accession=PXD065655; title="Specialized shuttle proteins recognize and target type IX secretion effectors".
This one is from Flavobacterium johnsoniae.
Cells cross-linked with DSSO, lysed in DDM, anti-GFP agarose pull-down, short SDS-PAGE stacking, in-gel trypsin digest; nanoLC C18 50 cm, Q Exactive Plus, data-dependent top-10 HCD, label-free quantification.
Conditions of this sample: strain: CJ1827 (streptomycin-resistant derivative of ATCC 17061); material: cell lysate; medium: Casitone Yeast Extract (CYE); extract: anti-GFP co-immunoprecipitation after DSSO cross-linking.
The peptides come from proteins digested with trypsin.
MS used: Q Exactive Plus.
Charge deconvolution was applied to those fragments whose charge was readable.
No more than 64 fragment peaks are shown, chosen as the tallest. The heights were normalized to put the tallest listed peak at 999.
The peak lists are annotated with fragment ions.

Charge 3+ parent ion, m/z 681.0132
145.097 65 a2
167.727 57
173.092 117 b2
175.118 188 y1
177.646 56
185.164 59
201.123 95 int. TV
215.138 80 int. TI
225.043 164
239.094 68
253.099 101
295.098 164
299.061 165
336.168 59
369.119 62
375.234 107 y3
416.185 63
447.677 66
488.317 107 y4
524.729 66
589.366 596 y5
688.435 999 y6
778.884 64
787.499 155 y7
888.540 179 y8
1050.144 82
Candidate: ATTSGTC[Carbamidomethyl]NTATSTVVTITVR - 90%
Formula: C82H145N25O33S
Backbone bonds with an ion: 8 of 19
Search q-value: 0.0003
Protein: RemA (remA, A5FLS4)
Location: 679-698
Precursor neutral mass: 2040.018 Da
Stretches of unproven order: A1-T2, T3-S12, T18-V19